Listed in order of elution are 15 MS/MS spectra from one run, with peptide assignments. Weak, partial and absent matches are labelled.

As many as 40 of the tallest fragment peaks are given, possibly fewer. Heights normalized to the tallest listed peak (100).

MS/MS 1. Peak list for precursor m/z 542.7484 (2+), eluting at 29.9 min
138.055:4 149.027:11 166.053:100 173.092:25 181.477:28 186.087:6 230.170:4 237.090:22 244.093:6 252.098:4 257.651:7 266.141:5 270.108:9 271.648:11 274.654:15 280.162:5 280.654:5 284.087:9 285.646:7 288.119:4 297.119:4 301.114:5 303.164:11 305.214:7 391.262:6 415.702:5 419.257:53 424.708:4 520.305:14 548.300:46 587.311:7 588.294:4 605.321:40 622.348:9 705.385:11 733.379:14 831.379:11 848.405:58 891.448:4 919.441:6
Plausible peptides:
  (+304.21)-NEGQDAM(+15.99): 99%
Modified residues: a TMTpro tag on the N-terminus and oxidation on M7
Precursor error: -0.4 ppm
Organism: Mus musculus
Precursor neutral mass: 1083.482 Da
Labelled peaks:
166.053: y(1)
173.092: y(2)-CH4SO
186.087: int GQ
237.090: y(2)
244.093: int QD
288.119: y(3)-CH4SO
301.114: int GQD
305.214: whole tag
391.262: a(1)
419.257: b(1)
520.305: a(2)
548.300: b(2)
587.311: b(3)-H2O
588.294: b(3)-NH3
605.321: b(3)
705.385: a(4)
733.379: b(4)
831.379: b(5)-NH3
848.405: b(5)
891.448: a(6)
919.441: b(6)

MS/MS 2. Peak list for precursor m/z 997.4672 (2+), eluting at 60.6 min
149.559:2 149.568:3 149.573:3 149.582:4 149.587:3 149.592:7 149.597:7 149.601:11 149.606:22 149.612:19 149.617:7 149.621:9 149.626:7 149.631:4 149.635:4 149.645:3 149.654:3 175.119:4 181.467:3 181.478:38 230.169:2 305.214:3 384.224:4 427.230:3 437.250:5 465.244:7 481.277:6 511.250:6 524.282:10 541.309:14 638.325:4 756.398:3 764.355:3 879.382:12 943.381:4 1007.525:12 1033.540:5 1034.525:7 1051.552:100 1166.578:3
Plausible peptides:
  (+304.21)-C(+57.02)M(+15.99)TDDPPTTNPPTAR: 90%
Modified residues: a TMTpro tag on the N-terminus, carbamidomethylation on C1 and oxidation on M2
Precursor error: -0.4 ppm
Organism: Mus musculus
Precursor neutral mass: 1992.920 Da
Labelled peaks:
175.119: y(1)
305.214: whole tag
427.230: y(4)-NH3
437.250: a(1)
465.244: b(1)
511.250: int PPTTN
524.282: y(5)-NH3
541.309: y(5)
638.325: y(6)-NH3
756.398: y(7)
764.355: b(4)-CH4SO
879.382: b(5)-CH4SO
943.381: b(5)
1033.540: y(10)-H2O
1034.525: y(10)-NH3
1051.552: y(10)
1166.578: y(11)

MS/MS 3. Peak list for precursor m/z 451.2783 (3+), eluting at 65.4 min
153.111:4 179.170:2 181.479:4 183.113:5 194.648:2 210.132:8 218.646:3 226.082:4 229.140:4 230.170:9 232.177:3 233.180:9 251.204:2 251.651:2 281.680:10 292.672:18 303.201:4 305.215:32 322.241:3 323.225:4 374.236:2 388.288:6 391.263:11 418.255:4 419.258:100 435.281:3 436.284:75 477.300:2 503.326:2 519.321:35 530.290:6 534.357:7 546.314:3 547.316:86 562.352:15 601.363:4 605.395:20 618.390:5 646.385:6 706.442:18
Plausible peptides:
  (+304.21)-NQVTAT(-18.01)K(+304.21): 90%
Modified residues: a TMTpro tag on the N-terminus, dehydration on T6 and a TMTpro tag on K7
Precursor error: +1.1 ppm
Precursor neutral mass: 1350.813 Da
Labelled peaks:
303.201: y(3)^2+
305.215: whole tag
391.263: a(1)
419.258: b(1)
519.321: a(2)
530.290: b(2)-NH3
534.357: y(2)
547.316: b(2)
605.395: y(3)
618.390: a(3)
646.385: b(3)
706.442: y(4)

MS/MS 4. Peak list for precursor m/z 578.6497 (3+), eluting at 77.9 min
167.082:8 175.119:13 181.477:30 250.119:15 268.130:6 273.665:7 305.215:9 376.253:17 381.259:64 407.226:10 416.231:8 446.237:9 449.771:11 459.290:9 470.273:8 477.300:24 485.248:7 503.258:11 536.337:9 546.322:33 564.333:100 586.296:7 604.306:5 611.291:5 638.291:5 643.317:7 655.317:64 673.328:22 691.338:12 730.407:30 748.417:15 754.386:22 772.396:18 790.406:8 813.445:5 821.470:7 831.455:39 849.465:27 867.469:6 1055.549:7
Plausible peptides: not identified
Precursor neutral mass: 1732.927 Da

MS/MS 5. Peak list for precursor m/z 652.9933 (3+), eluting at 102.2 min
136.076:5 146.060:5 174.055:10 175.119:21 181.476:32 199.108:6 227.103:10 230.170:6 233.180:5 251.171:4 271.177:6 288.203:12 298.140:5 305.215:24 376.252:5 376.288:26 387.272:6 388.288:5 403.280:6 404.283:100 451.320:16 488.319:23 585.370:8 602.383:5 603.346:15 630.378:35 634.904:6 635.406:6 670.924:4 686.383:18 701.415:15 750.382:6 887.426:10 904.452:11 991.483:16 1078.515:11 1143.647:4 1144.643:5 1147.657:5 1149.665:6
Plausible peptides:
  (+304.21)-VPEANSSW(+31.99)M(+15.99)DTVIR: 85%
  something unlisted: 15%
Modified residues: a TMTpro tag on the N-terminus, dioxidation on W8 and oxidation on M9
Precursor error: -0.1 ppm
Precursor neutral mass: 1955.958 Da
Labelled peaks:
175.119: y(1)
199.108: int PE-CO
227.103: int PE
271.177: y(2)-NH3
288.203: y(2)
298.140: int PEA
305.215: whole tag
376.288: a(1)
387.272: y(3)
404.283: b(1)
488.319: y(4)
602.383: a(3)
603.346: y(5)
630.378: b(3)
686.383: y(6)-CH4SO
701.415: b(4)
750.382: y(6)
904.452: y(7)-CH4SO
991.483: y(8)-CH4SO
1078.515: y(9)-CH4SO

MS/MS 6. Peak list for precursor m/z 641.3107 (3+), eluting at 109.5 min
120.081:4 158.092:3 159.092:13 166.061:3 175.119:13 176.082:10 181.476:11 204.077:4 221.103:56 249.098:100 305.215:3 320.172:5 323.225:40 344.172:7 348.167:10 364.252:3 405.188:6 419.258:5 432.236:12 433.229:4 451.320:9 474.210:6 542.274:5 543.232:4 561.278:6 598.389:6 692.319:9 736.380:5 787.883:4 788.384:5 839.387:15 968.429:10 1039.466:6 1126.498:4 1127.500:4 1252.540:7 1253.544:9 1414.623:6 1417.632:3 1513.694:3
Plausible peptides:
  (+304.21)-Q(-17.03)HVGSSAEFMEAWR: 70%
  something unlisted: 30%
Precursor neutral mass: 1920.910 Da
Labelled peaks:
120.081: F immonium
158.092: y(1)-NH3
159.092: W immonium
175.119: y(1)
305.215: whole tag
344.172: y(2)-NH3
432.236: y(3)
433.229: b(6)-H2O^2+
542.274: b(8)^2+
561.278: y(4)
692.319: y(5)
839.387: y(6)
968.429: y(7)
1039.466: y(8)
1126.498: y(9)
1127.500: y(9) iso1
1252.540: y(11)-H2O
1253.544: y(11)-H2O iso1

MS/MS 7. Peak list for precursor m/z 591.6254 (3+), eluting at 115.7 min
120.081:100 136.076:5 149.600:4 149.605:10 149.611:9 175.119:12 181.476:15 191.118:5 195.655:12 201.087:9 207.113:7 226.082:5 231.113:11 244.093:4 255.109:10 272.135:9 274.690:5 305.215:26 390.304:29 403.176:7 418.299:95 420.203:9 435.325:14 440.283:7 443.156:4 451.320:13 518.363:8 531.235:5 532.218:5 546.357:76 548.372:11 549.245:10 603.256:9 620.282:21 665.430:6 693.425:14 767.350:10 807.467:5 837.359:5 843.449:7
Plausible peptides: unknown
Precursor neutral mass: 1771.854 Da

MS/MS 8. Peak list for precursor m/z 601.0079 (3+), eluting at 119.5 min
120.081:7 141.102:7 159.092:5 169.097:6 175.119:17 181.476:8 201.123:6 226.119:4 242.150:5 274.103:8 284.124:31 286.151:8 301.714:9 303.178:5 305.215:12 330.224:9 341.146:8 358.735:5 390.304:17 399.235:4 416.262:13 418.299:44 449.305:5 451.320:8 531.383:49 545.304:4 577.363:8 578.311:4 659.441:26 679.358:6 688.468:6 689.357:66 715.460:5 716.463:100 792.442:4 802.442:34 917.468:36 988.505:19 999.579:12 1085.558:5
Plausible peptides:
  (+304.21)-ILAGGPADLSGELQR: 99%
Modified residues: a TMTpro tag on the N-terminus
Precursor error: -2.6 ppm
Precursor neutral mass: 1800.002 Da
Labelled peaks:
141.102: int PA-CO
169.097: int PA
175.119: y(1)
201.123: int LS
226.119: int GPA
242.150: int LQ
274.103: int SGE
284.124: int PAD
286.151: y(2)-NH3
303.178: y(2)
305.215: whole tag
341.146: int GPAD
390.304: a(1)
399.235: y(3)-NH3
416.262: y(3)
418.299: b(1)
531.383: b(2)
545.304: y(4)
659.441: b(4)
688.468: a(5)
689.357: y(6)
716.463: b(5)
802.442: y(7)
917.468: y(8)
988.505: y(9)
999.579: b(8)
1085.558: y(10)

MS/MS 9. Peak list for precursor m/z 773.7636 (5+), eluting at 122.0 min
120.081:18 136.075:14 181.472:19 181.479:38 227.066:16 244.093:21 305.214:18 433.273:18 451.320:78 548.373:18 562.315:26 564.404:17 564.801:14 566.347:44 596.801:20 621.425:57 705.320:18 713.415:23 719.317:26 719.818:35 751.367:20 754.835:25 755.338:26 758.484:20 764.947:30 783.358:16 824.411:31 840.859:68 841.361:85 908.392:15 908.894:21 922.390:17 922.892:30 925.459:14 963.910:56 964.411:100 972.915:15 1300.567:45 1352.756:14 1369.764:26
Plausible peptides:
  (+304.21)-QEFDTMEDHAGDYTLLQDQEGDM(+15.99)DHGLK(+304.21) as its M+2 isotope: 95%
Modified residues: a TMTpro tag on the N-terminus, oxidation on M23 and a TMTpro tag on K28
Organism: Mus musculus
Precursor neutral mass: 3863.782 Da (M+2 peak)
Labelled peaks:
120.081: F immonium
136.075: Y immonium
244.093: int QD
305.214: whole tag
433.273: b(1)
451.320: y(1)
562.315: b(2)
564.404: y(2)
564.801: y(8)-CH4SO^2+
596.801: y(8)^2+
621.425: y(3)
719.317: b(9)^2+
719.818: b(9)^2+ iso1
754.835: b(10)^2+
755.338: b(10)^2+ iso1
758.484: y(4)
824.411: b(4)
840.859: b(12)^2+
841.361: b(12)^2+ iso1
922.390: b(13)^2+
922.892: b(13)^2+ iso1
925.459: b(5)
963.910: b(14)-H2O^2+
964.411: b(14)-NH3^2+
972.915: b(14)^2+
1300.567: b(8)

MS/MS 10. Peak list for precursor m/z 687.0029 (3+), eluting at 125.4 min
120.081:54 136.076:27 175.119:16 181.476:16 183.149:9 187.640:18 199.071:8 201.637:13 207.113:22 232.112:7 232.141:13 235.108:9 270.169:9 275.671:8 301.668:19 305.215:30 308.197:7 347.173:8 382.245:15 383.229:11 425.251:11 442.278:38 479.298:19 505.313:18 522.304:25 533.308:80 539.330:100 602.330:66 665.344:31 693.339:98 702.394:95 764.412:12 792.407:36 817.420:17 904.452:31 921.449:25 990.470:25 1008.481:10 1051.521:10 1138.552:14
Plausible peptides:
  (+304.21)-PMC(+57.02)VESFSDYPPLGR: 99%
Modified residues: a TMTpro tag on the N-terminus and carbamidomethylation on C3
Precursor error: -0.3 ppm
Precursor neutral mass: 2057.987 Da
Labelled peaks:
120.081: F immonium
136.076: Y immonium
175.119: y(1)
207.113: int SF-CO
232.141: y(2)
235.108: int SF
270.169: y(5)^2+
305.215: whole tag
308.197: int PPL
425.251: y(4)-NH3
442.278: y(4)
505.313: a(2)
522.304: y(5)-NH3
533.308: b(2)
539.330: y(5)
665.344: a(3)
693.339: b(3)
702.394: y(6)
764.412: a(4)
792.407: b(4)
817.420: y(7)
904.452: y(8)
921.449: b(5)
990.470: b(6)-H2O
1008.481: b(6)
1051.521: y(9)
1138.552: y(10)

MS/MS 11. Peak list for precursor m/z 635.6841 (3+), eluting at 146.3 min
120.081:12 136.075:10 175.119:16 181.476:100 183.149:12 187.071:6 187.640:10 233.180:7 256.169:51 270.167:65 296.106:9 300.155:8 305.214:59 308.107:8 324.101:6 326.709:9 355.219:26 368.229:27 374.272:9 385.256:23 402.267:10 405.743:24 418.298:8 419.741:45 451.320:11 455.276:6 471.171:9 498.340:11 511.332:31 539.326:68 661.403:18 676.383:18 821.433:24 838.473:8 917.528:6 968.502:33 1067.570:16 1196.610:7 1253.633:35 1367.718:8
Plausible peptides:
  (+304.21)-PHIGEVFC(+57.02)YLPLR: 99%
Modified residues: a TMTpro tag on the N-terminus and carbamidomethylation on C8
Precursor error: +0.1 ppm
Precursor neutral mass: 1904.030 Da
Labelled peaks:
120.081: F immonium
136.075: Y immonium
175.119: y(1)
187.071: int GE
270.167: b(2)^2+
296.106: int C(+57.02)Y-CO
300.155: int IGE
305.214: whole tag
308.107: int FC(+57.02)
324.101: int C(+57.02)Y
326.709: b(3)^2+
355.219: b(4)^2+
368.229: y(3)-NH3
374.272: a(1)
385.256: y(3)
402.267: b(1)
419.741: b(5)^2+
471.171: int FC(+57.02)Y
498.340: y(4)
511.332: a(2)
539.326: b(2)
661.403: y(5)
821.433: y(6)
838.473: b(5)
968.502: y(7)
1067.570: y(8)
1196.610: y(9)
1253.633: y(10)

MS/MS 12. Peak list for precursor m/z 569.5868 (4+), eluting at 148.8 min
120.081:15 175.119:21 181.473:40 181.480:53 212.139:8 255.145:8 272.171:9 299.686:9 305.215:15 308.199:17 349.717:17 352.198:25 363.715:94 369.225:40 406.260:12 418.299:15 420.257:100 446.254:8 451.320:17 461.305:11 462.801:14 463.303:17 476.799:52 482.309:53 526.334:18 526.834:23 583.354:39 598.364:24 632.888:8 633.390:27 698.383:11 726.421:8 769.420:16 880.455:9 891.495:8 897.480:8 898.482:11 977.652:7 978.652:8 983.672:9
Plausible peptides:
  (+304.21)-VGHQLIVNVLQATDLPPR as its M+1 isotope: 99%
Modified residues: a TMTpro tag on the N-terminus
Organism: Mus musculus
Precursor neutral mass: 2274.318 Da (M+1 peak)
Labelled peaks:
175.119: y(1)
255.145: y(2)-NH3
272.171: y(2)
299.686: b(3)^2+
305.215: whole tag
308.199: int LPP
352.198: y(3)-NH3
363.715: b(4)^2+
369.225: y(3)
420.257: b(5)^2+
461.305: b(2)
476.799: b(6)^2+
482.309: y(4)
526.334: b(7)^2+
526.834: b(7)^2+ iso1
583.354: b(8)^2+
598.364: b(3)
632.888: b(9)^2+
633.390: b(9)^2+ iso1
698.383: y(6)
726.421: b(4)
769.420: y(7)
880.455: y(8)-NH3
897.480: y(8)
898.482: y(8) iso1

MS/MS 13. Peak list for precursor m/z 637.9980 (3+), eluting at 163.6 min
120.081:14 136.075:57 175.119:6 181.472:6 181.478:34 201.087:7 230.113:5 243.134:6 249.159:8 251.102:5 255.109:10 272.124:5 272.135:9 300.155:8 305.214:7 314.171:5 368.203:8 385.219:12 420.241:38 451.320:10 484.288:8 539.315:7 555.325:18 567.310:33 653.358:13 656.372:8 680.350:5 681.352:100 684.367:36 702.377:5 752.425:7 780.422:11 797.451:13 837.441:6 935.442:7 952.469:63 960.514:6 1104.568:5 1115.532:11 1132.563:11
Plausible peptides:
  (+304.21)-DFNVGDYIEAVLD(-18.01)R: 90%
Modified residues: a TMTpro tag on the N-terminus and dehydration on D13
Precursor error: +1.2 ppm
Precursor neutral mass: 1910.972 Da
Labelled peaks:
120.081: F immonium
136.075: Y immonium
175.119: y(1)
201.087: int EA
243.134: int IE
255.109: y(2)-NH3
272.124: int VGD
272.135: y(2)
300.155: int EAV
305.214: whole tag
314.171: int IEA
385.219: y(3)
420.241: b(1)
484.288: y(4)
539.315: a(2)
555.325: y(5)
567.310: b(2)
653.358: a(3)
681.352: b(3)
684.367: y(6)
752.425: a(4)
780.422: b(4)
797.451: y(7)
837.441: b(5)
935.442: b(6)-NH3
952.469: b(6)
960.514: y(8)
1115.532: b(7)
1132.563: y(10)

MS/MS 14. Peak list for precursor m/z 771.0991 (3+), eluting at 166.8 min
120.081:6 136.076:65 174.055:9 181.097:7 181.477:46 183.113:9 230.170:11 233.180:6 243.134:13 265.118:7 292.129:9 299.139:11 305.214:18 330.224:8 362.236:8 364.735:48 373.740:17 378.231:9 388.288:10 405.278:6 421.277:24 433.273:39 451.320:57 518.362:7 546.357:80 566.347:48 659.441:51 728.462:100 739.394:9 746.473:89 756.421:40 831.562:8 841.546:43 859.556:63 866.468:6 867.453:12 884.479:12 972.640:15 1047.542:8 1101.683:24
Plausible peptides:
  (+304.21)-GALLSLIEYYQW(+3.99)DK(+304.21): 90%
Modified residues: a TMTpro tag on the N-terminus, oxidation to kynurenine on W12 and a TMTpro tag on K14
Precursor error: -0.1 ppm
Precursor neutral mass: 2310.275 Da
Labelled peaks:
136.076: Y immonium
243.134: int IE
292.129: int YQ
305.214: whole tag
362.236: b(1)
405.278: a(2)
433.273: b(2)
451.320: y(1)
518.362: a(3)
546.357: b(3)
566.347: y(2)
659.441: b(4)
728.462: b(5)-H2O
739.394: y(3)-NH3
746.473: b(5)
756.421: y(3)
831.562: a(6)
841.546: b(6)-H2O
859.556: b(6)
866.468: y(4)-H2O
867.453: y(4)-NH3
884.479: y(4)
972.640: b(7)
1047.542: y(5)
1101.683: b(8)

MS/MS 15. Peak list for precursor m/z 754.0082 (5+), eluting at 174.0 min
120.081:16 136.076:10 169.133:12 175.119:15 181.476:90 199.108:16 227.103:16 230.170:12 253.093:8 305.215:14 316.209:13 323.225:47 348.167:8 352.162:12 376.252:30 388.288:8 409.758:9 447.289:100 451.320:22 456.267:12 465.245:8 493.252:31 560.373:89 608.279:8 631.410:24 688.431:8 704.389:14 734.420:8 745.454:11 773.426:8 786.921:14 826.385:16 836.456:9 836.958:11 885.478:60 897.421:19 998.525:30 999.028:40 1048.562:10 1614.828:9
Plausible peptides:
  (+304.21)-AALAGGTTMILDHVFPDAGVSLLAAYEQWRER as its M+3 isotope: 60%
  something unlisted: 40%
Precursor neutral mass: 3765.005 Da (M+3 peak)
Labelled peaks:
120.081: F immonium
136.076: Y immonium
175.119: y(1)
305.215: whole tag
352.162: int DHV
376.252: b(1)
447.289: b(2)
465.245: int LDHV
560.373: b(3)
631.410: b(4)
688.431: b(5)
745.454: b(6)
999.028: b(17)-H2O^2+

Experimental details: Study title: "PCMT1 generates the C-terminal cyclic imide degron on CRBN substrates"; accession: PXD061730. Species in the dataset: Homo sapiens and Mus musculus. Digestion protease: trypsin. The instrument was Orbitrap Eclipse, and the fragmentation method was HCD.